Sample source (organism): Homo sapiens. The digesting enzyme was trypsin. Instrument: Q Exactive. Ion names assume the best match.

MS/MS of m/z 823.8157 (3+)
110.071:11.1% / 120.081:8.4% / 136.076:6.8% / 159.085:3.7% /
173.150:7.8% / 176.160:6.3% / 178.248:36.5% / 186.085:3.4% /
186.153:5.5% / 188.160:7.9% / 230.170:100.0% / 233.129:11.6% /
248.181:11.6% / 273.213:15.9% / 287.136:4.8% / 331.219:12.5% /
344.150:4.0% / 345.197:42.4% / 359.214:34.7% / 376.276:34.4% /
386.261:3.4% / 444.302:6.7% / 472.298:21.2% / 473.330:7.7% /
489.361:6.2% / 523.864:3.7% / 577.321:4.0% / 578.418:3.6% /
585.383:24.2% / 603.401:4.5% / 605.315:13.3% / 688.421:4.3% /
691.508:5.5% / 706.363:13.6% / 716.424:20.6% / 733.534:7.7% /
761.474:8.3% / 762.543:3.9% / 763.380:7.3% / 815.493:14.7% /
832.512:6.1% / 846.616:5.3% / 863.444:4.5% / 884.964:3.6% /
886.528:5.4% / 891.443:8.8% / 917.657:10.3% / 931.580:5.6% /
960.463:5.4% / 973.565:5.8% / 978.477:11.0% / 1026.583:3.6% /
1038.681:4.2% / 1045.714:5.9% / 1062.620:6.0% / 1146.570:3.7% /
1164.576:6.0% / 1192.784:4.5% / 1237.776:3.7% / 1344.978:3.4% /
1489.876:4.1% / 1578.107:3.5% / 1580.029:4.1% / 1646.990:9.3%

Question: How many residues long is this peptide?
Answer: It contains 16 residues.

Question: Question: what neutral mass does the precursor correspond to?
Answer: 2468.425 Da, found by subtracting 1.00728 from the m/z and multiplying the difference by 3.

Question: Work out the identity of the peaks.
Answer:
mz,ion
376.28,y1+ +K[TMT6plex]
733.53,y2+ +K[TMT6plex]
846.62,y3+ +L
917.66,y4+ +A
1045.71,y5+ +Q
1192.78,y6+ +F
345.20,b1+ +[TMT6plex]-D
605.32,b3+ +PY
706.36,b4+ +T
763.38,b5+ +G
891.44,b6+ +Q
978.48,b7+ +S
1164.58,b9+ +VS
960.46,b7-H2O+
1146.57,b9-H2O+
577.32,a3+
863.44,a6+
287.14,internal-TGQ
120.08,Imm-F
136.08,Imm-Y
230.17,tag ion

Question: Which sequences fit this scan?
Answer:
  [TMT6plex]-DPYTGQSVSLFQALK[TMT6plex]K[TMT6plex] | 0.99

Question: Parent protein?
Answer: Plectin (PLEC, Q15149), residues 3244 to 3259.

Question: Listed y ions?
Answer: y1, y2, y3, y4, y5 and y6.

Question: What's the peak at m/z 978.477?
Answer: For m/z 978.477, the assignment is b7+: the first 7 residues (DPYTGQS), charge 1+.

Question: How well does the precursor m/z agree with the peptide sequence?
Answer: The error is +0.2 ppm relative to the theoretical m/z of 823.8155.